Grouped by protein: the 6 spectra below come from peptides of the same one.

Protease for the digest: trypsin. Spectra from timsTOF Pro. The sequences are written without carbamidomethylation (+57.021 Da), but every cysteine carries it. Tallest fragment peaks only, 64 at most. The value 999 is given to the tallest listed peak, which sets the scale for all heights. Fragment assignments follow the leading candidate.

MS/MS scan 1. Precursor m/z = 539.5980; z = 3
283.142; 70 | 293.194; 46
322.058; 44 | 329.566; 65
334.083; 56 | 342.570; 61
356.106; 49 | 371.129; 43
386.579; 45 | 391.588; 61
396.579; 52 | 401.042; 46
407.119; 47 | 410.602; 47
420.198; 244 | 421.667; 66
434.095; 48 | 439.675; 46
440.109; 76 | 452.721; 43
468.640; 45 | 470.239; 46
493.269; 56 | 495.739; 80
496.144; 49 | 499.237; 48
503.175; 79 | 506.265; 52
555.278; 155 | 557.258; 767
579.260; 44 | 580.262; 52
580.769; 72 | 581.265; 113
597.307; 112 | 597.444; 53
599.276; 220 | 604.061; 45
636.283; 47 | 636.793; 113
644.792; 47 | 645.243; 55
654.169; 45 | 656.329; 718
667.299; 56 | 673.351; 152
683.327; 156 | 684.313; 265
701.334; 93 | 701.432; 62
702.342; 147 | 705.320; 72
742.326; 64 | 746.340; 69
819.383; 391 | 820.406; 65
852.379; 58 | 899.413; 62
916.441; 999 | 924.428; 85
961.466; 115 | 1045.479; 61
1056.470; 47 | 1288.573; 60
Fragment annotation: y3+ 420.20, y4+ 557.26, y5+ 656.33, y6+ 819.38, y7+ 916.44, y8+ 1045.48, y9++ 580.26, y10+ 1288.57, y10++ 644.79, b6+ 701.33, b8+ 961.47, y7-NH3+ 899.41, y10-NH3++ 636.28, b5-NH3+ 555.28, b6-H2O+ 683.33, b6-NH3+ 684.31, a6+ 673.35, internal PYVHNM 742.33, y9++ isotope 580.77
Sequence: KTVENEPYVHNMR
Estimated probability: 99%

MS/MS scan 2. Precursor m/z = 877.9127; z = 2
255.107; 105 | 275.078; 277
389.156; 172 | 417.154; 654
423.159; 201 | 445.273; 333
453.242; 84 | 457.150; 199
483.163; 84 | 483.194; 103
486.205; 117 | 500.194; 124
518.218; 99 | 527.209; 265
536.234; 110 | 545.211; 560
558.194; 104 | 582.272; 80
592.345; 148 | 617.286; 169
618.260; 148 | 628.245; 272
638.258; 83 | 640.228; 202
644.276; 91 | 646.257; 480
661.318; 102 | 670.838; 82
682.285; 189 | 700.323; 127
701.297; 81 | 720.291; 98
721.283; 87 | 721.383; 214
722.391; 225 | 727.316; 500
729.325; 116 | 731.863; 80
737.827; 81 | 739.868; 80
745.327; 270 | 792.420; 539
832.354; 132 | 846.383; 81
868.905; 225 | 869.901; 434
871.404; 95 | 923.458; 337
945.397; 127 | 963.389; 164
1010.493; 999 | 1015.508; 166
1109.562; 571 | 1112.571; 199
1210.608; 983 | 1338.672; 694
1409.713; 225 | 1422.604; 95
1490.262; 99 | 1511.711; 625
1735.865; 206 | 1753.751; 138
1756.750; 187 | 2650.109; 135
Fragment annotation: y4+ 445.27, y5+ 592.35, y6+ 721.38, y7+ 792.42, y8+ 923.46, y9+ 1010.49, y10+ 1109.56, y11+ 1210.61, y12+ 1338.67, y13+ 1409.71, b3+ 275.08, b5+ 417.15, b6+ 545.21, b7+ 646.26, b8+ 745.33, b9+ 832.35, b10+ 963.39, y12-NH3++ 661.32, y14-H2O++ 731.86, b6-H2O+ 527.21, b7-H2O+ 628.25, b8-H2O+ 727.32, b10-H2O+ 945.40, a5+ 389.16, a7+ 618.26, precursor-H2O++ 868.91
Sequence: GGCAAQTVSMAEFALNK
Estimated probability: 99%

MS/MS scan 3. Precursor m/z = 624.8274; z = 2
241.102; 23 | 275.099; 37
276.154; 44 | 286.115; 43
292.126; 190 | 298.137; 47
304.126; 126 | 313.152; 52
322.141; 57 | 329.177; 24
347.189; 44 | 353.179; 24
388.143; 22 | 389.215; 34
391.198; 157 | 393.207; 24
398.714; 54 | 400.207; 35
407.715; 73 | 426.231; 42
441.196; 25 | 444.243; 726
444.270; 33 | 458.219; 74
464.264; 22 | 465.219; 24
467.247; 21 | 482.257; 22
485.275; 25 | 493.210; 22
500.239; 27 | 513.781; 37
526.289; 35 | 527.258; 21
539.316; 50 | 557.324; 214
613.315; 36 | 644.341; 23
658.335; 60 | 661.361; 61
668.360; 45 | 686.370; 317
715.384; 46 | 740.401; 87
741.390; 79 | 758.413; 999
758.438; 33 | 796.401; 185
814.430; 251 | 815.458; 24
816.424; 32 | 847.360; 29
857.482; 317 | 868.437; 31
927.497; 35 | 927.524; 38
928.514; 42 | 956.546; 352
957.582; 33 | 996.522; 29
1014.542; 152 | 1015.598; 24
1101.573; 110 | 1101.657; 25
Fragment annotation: y2+ 276.15, y3+ 347.19, y4+ 444.24, y5+ 557.32, y6+ 686.37, y7+ 814.43, y7++ 407.72, y8+ 927.52, y8++ 464.26, y9+ 1014.54, y10+ 1101.57, b3+ 322.14, y3-H2O+ 329.18, y4-H2O+ 426.23, y5-H2O+ 539.32, y6-H2O+ 668.36, y7-H2O++ 398.71, y9-H2O+ 996.52, b3-H2O+ 304.13, internal PAE 298.14
Sequence: FSSLQELPAEK
Estimated probability: 99%

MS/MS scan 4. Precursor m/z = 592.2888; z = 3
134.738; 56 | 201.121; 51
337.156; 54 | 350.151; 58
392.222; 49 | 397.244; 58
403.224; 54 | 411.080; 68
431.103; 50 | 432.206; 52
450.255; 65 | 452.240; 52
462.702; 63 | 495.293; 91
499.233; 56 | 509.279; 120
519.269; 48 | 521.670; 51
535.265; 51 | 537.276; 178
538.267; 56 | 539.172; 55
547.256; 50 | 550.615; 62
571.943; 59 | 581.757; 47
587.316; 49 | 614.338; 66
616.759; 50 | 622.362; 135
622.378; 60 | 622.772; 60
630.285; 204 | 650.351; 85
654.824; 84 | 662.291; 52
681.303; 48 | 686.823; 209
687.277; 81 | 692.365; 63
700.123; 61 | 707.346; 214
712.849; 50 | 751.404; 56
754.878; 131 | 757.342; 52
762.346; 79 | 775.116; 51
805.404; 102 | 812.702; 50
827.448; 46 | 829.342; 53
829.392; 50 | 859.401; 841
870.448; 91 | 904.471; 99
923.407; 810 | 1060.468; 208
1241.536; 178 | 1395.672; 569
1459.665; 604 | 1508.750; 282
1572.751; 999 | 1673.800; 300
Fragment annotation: y4+ 535.27, y8+ 923.41, y9+ 1060.47, y11++ 630.29, y12++ 686.82, y13+ 1459.67, y14+ 1572.75, y15+ 1673.80, b4+ 403.22, y11-H2O+ 1241.54, y12-CH4SO++ 654.82, y13-CH4SO+ 1395.67, internal LS 201.12
Sequence: TTLSLQAHPGSM[Oxidation]CSIR
Estimated probability: 99%

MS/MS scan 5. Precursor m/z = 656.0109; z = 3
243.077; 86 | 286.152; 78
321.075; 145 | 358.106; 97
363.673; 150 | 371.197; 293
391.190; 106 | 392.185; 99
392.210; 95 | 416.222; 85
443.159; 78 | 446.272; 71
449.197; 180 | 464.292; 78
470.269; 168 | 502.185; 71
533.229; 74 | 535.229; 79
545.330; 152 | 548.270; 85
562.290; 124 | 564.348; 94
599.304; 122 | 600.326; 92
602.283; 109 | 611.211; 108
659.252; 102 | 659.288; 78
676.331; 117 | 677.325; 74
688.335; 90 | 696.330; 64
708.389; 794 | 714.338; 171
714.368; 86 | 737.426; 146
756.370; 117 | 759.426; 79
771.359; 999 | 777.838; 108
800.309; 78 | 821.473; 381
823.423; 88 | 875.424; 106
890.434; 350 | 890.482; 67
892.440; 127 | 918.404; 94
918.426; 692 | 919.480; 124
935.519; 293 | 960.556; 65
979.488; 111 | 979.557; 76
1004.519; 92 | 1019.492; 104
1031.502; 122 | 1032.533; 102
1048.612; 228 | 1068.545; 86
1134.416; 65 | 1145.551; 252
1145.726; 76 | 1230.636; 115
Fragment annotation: y5+ 545.33, y6+ 708.39, y7+ 821.47, y8+ 935.52, b3+ 371.20, b4+ 470.27, b6+ 714.34, b7+ 771.36, b8+ 918.43, b9+ 1031.50, b10+ 1145.55, b6-H2O+ 696.33, a8+ 890.43, internal YLDG 449.20
Sequence: RVDVEDGFINIYLDGLK
Estimated probability: 99%

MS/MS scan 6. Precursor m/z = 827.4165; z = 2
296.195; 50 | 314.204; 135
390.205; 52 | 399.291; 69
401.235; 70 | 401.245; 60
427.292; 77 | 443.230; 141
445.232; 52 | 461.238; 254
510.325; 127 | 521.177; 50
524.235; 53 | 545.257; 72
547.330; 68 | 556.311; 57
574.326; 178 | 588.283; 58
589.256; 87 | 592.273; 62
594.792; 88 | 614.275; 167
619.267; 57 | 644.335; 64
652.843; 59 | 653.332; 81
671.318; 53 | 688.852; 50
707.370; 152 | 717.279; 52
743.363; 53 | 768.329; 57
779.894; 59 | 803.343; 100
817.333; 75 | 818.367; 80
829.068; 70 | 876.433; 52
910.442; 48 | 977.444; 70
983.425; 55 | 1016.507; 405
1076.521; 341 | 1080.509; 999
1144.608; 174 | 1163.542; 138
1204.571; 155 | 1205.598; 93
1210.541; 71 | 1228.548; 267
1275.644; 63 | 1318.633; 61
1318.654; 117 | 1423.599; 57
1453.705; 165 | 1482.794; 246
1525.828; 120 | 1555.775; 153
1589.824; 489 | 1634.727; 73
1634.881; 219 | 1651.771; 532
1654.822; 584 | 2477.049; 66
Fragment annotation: y4+ 390.21, y5+ 461.24, y7+ 707.37, y10+ 1080.51, y11++ 614.28, y13+ 1453.71, b3+ 314.20, b4+ 427.29, b5+ 574.33, y5-H2O+ 443.23, y10-CH4SO+ 1016.51, y11-CH4SO+ 1163.54, y11-NH3+ 1210.54, b3-H2O+ 296.20, b5-CH4SO+ 510.33, b5-H2O+ 556.31, b9-H2O+ 1076.52, a4+ 399.29
Sequence: ISLLM[Oxidation]PEM[Oxidation]FVAGSAR
Estimated probability: 99%

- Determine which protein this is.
  Alpha-2-macroglobulin-like (LOC116038854, A0A8C9Y2E2, Sander lucioperca).

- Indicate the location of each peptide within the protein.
  GGCAAQTVSMAEFALNK (294-310), KTVENEPYVHNMR (422-434), FSSLQELPAEK (571-581), TTLSLQAHPGSMCSIR (582-597), ISLLMPEMFVAGSAR (962-976), RVDVEDGFINIYLDGLK (1418-1434).

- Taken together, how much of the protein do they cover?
  Covered residues: 89/1488 (6%).